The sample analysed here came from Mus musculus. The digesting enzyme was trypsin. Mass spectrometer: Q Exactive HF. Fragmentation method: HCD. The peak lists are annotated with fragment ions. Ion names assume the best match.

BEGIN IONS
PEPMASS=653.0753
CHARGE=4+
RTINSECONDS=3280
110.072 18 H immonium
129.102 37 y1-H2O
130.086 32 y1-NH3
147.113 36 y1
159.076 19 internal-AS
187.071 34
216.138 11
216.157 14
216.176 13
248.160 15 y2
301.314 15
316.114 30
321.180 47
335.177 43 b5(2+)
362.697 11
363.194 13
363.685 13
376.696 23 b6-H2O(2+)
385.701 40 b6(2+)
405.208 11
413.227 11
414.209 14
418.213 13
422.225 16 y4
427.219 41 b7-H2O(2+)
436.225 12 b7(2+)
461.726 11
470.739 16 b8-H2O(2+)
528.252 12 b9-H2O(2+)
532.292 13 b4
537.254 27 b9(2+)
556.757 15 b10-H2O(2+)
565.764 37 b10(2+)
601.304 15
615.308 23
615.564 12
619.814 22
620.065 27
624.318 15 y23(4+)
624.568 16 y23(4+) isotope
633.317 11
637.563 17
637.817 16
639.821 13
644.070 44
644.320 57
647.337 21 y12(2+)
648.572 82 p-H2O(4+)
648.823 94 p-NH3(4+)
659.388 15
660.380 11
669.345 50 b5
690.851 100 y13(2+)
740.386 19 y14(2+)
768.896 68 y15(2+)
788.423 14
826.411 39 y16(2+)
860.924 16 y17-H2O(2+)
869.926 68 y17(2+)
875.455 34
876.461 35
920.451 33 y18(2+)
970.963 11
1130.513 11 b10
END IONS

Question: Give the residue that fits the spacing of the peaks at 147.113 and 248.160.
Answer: That is a gap of 101.047, so it matches threonine (T) (residue mass 101.048).

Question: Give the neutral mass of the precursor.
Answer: That works out to 2608.272 Da: (m/z − 1.00728) × 4.

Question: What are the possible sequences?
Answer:
1. DFRIHTTSDGVSSVSERELASSTK: confident, 99%